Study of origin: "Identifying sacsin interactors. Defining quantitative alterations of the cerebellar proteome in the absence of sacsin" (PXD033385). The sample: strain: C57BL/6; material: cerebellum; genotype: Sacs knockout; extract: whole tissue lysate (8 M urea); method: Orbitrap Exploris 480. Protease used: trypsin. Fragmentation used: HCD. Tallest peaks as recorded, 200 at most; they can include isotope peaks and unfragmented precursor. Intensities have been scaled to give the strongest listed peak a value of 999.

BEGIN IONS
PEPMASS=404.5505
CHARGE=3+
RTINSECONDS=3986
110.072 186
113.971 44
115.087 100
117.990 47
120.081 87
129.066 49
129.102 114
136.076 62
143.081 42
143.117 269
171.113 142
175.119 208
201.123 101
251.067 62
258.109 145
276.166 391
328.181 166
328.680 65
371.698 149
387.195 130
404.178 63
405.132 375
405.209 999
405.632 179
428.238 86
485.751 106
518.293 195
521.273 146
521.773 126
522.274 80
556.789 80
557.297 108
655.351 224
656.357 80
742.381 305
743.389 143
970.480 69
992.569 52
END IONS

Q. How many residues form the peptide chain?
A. Residues: 11.

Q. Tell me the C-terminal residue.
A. Arginine [R].

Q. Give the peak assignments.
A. 276.166 (y2+), 742.381 (y6+), 143.117 (a2+), 655.351 (y5+), 175.119 (y1+), 518.293 (y4+), 110.072 (H immonium), 328.181 (y5++), 371.698 (y6++), 521.273 (y9++), 258.109 (int(AAD)), 743.389 (y6+ M+1), 171.113 (b2+), 387.195 (y3-H2O+), 521.773 (y9++ M+1), 557.297 (b6+), 485.751 (y8++), 201.123 (int(LS)), 115.087 (int(AA-CO)), 428.238 (y7++), 556.789 (y10++), 522.274 (y9++ M+2), 656.357 (y5+ M+1), 328.680 (y5++ M+1), 143.081 (int(AA))

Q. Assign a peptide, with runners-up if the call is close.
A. VAADLSHIETR (very high)

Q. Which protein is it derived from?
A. Malate dehydrogenase, mitochondrial (Mdh2, P08249, Mus musculus), residues 64 to 74.

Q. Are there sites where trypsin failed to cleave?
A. Missed sites: 0.

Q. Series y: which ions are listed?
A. y1, y2, y4, y5, y6, y7, y8, y9 and y10.